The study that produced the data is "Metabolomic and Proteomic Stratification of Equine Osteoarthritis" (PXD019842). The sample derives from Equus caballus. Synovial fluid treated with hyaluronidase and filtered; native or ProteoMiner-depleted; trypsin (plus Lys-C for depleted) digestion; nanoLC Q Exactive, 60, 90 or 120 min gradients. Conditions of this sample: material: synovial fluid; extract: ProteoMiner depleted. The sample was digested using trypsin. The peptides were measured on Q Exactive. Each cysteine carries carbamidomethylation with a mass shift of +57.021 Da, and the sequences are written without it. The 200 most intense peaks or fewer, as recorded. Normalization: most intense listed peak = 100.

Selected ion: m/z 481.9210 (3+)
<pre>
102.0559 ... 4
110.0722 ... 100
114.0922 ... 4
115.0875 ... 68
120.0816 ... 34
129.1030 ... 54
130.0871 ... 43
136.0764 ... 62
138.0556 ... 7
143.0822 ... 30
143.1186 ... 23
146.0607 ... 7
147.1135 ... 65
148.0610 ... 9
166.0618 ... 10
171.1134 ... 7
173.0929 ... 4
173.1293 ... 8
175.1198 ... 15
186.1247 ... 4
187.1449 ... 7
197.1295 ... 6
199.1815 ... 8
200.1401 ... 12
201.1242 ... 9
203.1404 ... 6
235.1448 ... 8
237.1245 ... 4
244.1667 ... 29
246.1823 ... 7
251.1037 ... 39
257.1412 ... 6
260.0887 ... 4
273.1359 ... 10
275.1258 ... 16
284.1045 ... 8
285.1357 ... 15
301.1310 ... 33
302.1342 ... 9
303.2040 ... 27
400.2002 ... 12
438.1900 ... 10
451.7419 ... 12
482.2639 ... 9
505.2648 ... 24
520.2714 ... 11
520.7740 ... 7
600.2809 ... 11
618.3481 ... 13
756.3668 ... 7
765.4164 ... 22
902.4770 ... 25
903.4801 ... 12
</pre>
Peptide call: AAVYHHFISDGVK
Probability correct: 0.99
Mods: none
Monoisotopic mass: 1442.7306 Da
Precursor mass error: +7.3 ppm
Intensity explained: 78%
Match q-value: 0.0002
Measured neutral mass: 1442.741 Da
Residues the ladder does not order: V3-Y4, S9-D10
Peak identities: H immonium = 110.0722, a2 = 115.0875, F immonium = 120.0816, y1-18 = 129.1030, y1-17 = 130.0871, Y immonium = 136.0764, b2 = 143.0822, internal-AV-28 = 143.1186, y1 = 147.1135, internal-AV = 171.1134, internal-IS-28 = 173.1293, internal-IS = 201.1242, y2 = 246.1823, internal-HF-28 = 257.1412, internal-SDG = 260.0887, internal-YH-28 = 273.1359, internal-HH = 275.1258, internal-HF = 285.1357, internal-YH = 301.1310, internal-YH M+1 = 302.1342, y3 = 303.2040, internal-VYH = 400.2002, internal-YHH = 438.1900, y8^2 = 451.7419, y5 = 505.2648, y9^2 = 520.2714, y9^2 M+1 = 520.7740, y6 = 618.3481, y7 = 765.4164, y8 = 902.4770, y8 M+1 = 903.4801